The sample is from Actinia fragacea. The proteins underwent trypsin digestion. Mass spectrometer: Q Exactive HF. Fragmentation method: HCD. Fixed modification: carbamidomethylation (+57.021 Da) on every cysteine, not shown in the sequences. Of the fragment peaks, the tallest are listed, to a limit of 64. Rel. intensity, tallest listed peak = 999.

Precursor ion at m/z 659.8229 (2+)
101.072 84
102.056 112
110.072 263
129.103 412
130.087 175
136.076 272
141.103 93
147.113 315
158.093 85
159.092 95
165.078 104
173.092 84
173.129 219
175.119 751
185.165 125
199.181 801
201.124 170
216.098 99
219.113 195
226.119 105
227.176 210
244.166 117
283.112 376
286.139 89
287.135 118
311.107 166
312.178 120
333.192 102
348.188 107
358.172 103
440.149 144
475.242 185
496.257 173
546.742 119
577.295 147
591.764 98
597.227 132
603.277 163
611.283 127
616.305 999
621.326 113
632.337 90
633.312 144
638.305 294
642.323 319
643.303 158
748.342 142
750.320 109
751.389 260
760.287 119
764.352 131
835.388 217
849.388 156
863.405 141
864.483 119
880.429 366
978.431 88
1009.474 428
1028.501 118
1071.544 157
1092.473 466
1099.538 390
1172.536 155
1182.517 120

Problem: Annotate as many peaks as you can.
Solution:
147.113 → y1 +K
333.192 → y2 +W
496.257 → y3 +Y
611.283 → y4 +D
748.342 → y5 +H
849.388 → y6 +T
978.431 → y7 +E
1092.473 → y8 +N
546.742 → y8²⁺
603.277 → y9²⁺ +I
227.176 → b2 +II
1172.536 → b9
129.103 → y1-H2O
130.087 → y1-NH3
199.181 → a2
102.056 → imm(E)
110.072 → imm(H)
136.076 → imm(Y)
159.092 → imm(W)

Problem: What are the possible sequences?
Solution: IINETHDYWK, probable
Looks chimeric with: M(ox)YEELYYHR/2 at m/z 660.29, with y1 175.119, b2 311.107, y2 312.178, b3 440.149, y3 475.242, y4 638.305, y5 751.389, y6 880.429, y7 1009.474